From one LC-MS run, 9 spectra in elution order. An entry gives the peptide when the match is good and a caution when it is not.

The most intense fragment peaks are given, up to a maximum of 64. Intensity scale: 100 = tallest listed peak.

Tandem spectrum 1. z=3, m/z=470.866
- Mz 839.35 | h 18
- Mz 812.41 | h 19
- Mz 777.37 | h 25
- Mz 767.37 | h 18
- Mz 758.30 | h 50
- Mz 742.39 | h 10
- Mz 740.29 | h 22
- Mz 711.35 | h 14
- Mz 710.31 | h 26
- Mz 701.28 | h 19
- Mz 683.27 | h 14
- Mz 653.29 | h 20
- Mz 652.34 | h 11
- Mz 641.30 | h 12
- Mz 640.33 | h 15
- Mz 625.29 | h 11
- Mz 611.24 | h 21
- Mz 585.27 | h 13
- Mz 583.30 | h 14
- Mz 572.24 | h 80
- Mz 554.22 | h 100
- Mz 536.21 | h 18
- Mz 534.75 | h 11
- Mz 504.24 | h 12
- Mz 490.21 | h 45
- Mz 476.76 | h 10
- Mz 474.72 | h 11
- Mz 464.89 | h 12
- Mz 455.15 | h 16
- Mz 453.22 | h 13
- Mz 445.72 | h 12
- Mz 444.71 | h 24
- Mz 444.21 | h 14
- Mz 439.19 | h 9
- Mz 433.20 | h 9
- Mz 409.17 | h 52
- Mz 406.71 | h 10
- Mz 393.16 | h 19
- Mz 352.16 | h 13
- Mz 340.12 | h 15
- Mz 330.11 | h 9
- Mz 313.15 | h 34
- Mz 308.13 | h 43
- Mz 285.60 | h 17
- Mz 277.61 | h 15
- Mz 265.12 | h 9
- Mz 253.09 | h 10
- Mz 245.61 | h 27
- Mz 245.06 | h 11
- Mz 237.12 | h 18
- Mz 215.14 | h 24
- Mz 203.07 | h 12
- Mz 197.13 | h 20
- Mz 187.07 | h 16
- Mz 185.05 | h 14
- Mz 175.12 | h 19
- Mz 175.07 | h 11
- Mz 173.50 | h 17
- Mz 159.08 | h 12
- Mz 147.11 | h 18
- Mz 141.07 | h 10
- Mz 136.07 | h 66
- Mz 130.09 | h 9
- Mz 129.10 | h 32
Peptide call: VDHSDVGEYTC(+58.01)K
Conf.: secure, 99%
Backbone bonds with an ion: 9 of 11
Stretches of unproven order: V1-H3
Identified fragments:
y1-H2O: 129.10
y1-NH3: 130.09
imm Y: 136.07
y1: 147.11
internal GE-CO: 159.08
internal SD-CO: 175.07
internal SD-H2O: 185.05
internal GE: 187.07
internal SD: 203.07
internal YT-CO: 237.12
internal DH: 253.09
internal YT: 265.12
b5(2+): 277.61
y2: 308.13
internal DHS: 340.12
b3: 352.16
y3: 409.17
b4: 439.19
internal DHSD: 455.15
b5-H2O: 536.21
b5: 554.22
y4: 572.24
b6: 653.29
y5-H2O: 683.27
y5: 701.28
b7: 710.31
y6-H2O: 740.29
y6: 758.30
b8: 839.35

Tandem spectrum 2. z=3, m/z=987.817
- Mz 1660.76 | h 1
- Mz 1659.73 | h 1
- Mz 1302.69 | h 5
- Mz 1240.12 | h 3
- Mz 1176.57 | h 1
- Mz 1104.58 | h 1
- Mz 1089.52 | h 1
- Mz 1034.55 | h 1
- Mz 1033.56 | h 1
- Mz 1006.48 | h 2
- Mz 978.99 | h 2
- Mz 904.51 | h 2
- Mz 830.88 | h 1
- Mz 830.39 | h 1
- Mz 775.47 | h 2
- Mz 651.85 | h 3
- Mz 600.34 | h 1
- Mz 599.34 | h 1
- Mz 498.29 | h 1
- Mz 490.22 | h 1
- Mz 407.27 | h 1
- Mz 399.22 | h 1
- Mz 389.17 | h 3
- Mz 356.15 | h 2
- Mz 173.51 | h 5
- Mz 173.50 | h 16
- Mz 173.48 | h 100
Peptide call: GAPEEPPKEAPPEDQSPTAEEPTGIFLK
Conf.: probable, 90%
Backbone bonds with an ion: 7 of 27
Stretches of unproven order: G1-A10, P11-S16, P17-T18, P22-I25, F26-K28
Identified fragments:
y3: 407.27
y12(2+): 651.85
y7: 775.47
b16(2+): 830.39
y8: 904.51
b10: 1006.48
y9: 1033.56
y10: 1104.58
y12: 1302.69
b16: 1659.73

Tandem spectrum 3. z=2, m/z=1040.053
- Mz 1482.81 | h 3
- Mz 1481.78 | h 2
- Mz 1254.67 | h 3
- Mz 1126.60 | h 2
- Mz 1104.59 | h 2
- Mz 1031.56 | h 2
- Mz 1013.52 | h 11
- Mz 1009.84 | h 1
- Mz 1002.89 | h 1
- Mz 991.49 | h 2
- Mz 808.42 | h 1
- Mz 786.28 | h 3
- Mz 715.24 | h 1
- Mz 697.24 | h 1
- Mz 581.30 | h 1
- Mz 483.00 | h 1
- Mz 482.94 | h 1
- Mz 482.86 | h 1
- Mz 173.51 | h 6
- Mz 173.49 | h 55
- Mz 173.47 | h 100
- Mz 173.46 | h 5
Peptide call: QVGEAINLQIPFQGNPTPR
Conf.: uncertain, 60%
Other candidates: anything else, uncertain, 40%
Identified fragments:
b6-NH3: 581.30
b8-NH3: 808.42
y9: 1013.52
y10: 1126.60
y11: 1254.67
y13: 1481.78

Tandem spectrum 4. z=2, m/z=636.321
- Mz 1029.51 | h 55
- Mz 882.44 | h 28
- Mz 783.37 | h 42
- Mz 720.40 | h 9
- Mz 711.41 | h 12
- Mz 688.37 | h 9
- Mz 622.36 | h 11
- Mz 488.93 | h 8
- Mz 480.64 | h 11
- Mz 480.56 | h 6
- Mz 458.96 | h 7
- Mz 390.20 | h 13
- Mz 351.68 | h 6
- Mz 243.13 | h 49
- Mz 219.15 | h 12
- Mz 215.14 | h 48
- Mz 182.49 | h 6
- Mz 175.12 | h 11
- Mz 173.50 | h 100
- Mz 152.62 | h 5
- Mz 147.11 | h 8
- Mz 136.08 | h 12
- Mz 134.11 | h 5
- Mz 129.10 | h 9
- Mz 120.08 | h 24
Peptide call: LEFVC(+58.01)SFLQK
Conf.: secure, 99%
Backbone bonds with an ion: 5 of 9
Stretches of unproven order: L1-E2, S6-Q9
Identified fragments:
imm F: 120.08
y1-H2O: 129.10
y1: 147.11
a2: 215.14
b2: 243.13
b3: 390.20
y5: 622.36
y6: 783.37
y7: 882.44
y8: 1029.51

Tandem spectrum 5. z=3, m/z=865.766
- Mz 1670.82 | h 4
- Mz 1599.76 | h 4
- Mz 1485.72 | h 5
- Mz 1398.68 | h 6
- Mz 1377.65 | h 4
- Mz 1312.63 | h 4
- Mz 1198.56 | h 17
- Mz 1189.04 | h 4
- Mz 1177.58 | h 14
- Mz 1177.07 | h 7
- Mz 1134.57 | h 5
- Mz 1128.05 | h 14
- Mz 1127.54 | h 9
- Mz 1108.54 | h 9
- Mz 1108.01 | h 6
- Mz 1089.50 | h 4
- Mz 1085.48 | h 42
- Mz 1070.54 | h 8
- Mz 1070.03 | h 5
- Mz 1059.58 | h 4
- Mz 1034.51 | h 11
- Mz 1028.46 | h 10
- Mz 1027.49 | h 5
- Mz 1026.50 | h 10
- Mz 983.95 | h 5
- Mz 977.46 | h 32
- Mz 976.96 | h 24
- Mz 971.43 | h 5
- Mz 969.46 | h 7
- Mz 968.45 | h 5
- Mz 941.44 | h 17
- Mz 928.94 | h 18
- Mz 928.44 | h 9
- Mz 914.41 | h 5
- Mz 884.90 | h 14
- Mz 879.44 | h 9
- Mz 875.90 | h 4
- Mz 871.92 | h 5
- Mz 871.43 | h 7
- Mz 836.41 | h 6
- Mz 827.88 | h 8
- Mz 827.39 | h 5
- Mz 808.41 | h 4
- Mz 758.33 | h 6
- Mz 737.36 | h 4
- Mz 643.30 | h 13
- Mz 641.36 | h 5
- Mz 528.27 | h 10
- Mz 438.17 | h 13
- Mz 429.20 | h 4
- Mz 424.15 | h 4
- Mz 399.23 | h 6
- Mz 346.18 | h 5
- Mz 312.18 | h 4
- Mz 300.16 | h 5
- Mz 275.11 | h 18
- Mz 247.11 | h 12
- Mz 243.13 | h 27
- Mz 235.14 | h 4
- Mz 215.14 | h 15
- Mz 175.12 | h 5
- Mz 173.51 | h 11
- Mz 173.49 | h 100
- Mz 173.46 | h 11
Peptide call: LEVDAIVNAANSSLLGGGGVDGC(+58.01)IHR
Conf.: secure, 99%
Backbone bonds with an ion: 21 of 25
Stretches of unproven order: L1-E2, S13-L14, G22-I24
Identified fragments:
y1: 175.12
a2: 215.14
b2: 243.13
internal DAI: 300.16
y2: 312.18
internal VDAI: 399.23
y7(2+): 429.20
b5: 528.27
b6: 641.36
y5: 643.30
y6: 758.33
y17-NH3(2+): 827.39
y17-NH3(2+) M+1: 827.88
y18(2+): 871.43
y8: 914.41
y19(2+): 928.44
y19(2+) M+1: 928.94
y20-NH3(2+): 969.46
y9: 971.43
y10: 1028.46
y21(2+): 1034.51
y22(2+): 1070.03
y22(2+) M+1: 1070.54
y11: 1085.48
y23(2+): 1127.54
y23(2+) M+1: 1128.05
y24(2+): 1177.07
y12: 1198.56
y14: 1398.68
y15: 1485.72
y16: 1599.76
y17: 1670.82

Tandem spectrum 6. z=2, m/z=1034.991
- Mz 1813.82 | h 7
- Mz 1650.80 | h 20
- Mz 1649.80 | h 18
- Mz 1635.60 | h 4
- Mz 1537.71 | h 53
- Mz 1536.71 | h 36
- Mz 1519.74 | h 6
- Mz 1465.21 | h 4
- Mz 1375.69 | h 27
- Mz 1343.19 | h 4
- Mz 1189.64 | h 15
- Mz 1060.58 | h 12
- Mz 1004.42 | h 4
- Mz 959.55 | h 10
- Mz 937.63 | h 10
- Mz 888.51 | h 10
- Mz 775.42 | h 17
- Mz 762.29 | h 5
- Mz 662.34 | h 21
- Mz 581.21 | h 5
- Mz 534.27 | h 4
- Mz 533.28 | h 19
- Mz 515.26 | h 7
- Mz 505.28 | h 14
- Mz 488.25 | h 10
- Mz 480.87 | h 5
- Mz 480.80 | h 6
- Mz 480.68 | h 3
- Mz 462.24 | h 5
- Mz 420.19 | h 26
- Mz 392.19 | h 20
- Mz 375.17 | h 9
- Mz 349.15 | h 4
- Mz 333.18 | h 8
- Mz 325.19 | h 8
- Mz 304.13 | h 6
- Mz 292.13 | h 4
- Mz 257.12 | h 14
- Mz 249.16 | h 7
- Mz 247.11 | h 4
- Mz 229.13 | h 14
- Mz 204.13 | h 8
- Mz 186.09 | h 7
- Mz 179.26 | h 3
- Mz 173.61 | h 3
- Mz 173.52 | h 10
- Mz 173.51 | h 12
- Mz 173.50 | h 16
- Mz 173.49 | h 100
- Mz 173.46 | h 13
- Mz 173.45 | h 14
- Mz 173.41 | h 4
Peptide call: GAGAYIC(+58.01)GEETALIESIEGK
Conf.: secure, 99%
Backbone bonds with an ion: 14 of 19
Stretches of unproven order: G1-G3, G8-E9, S16-I17, G19-K20
Identified fragments:
b3: 186.09
y2: 204.13
a4: 229.13
b4: 257.12
y3: 333.18
a5: 392.19
b5: 420.19
a6: 505.28
b6-H2O: 515.26
b6: 533.28
y6: 662.34
y7: 775.42
y8: 888.51
y9: 959.55
y10: 1060.58
y11: 1189.64
y13: 1375.69
b15: 1536.71
b15 M+1: 1537.71
y15: 1649.80
y15 M+1: 1650.80

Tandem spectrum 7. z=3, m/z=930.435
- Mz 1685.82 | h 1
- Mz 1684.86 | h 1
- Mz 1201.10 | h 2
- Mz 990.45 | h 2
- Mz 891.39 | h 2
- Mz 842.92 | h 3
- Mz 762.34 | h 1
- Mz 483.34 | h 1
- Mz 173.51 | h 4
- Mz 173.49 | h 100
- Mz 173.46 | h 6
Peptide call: IC(+58.01)DPGLTAFEPEALGNLVEGMDFHR
Conf.: uncertain, 60%
Other candidates: anything else, uncertain, 40%
Identified fragments:
y6: 762.34
y15(2+): 842.92
y7: 891.39
y8: 990.45

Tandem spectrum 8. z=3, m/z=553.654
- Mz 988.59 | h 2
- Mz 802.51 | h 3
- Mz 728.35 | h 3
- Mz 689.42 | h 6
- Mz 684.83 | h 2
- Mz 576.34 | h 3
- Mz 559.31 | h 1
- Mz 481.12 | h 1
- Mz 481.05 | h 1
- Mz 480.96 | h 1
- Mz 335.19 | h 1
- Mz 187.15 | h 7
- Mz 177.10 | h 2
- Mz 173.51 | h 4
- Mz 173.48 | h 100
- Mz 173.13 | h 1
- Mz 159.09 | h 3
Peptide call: TISIQQWLIQLTSK
Conf.: probable, 90%
Backbone bonds with an ion: 5 of 13
Stretches of unproven order: T1-Q6, Q10-L11, T12-K14
Identified fragments:
a2: 187.15
y3: 335.19
y5-NH3: 559.31
y5: 576.34
y6: 689.42
y7: 802.51
y8: 988.59

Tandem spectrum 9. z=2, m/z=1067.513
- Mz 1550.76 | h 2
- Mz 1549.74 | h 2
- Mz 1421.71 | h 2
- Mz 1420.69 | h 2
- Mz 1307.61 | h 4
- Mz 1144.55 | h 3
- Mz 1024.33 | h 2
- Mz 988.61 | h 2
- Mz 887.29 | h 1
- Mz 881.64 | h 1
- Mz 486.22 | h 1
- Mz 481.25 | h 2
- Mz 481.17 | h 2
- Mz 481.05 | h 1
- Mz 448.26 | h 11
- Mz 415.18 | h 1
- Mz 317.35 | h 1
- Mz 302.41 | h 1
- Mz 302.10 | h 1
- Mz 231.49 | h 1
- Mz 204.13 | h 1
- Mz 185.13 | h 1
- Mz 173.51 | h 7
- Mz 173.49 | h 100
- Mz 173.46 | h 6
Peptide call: ALADDVELYC(+58.01)FQFLPFGK
Conf.: probable, 90%
Backbone bonds with an ion: 8 of 17
Stretches of unproven order: A1-L2, A3-D5, C10-L14, P15-F16, G17-K18
Identified fragments:
b2: 185.13
y2: 204.13
y4: 448.26
b5: 486.22
y9: 1144.55
y10: 1307.61
y11: 1420.69
y12: 1549.74
y12 M+1: 1550.76

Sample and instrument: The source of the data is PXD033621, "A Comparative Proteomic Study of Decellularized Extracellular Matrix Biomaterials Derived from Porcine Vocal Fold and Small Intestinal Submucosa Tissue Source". Material from Sus scrofa was analysed. Recorded for this sample: material: vocal fold; treatment: decellularized. Digestion: trypsin. MS/MS acquired on Orbitrap Fusion.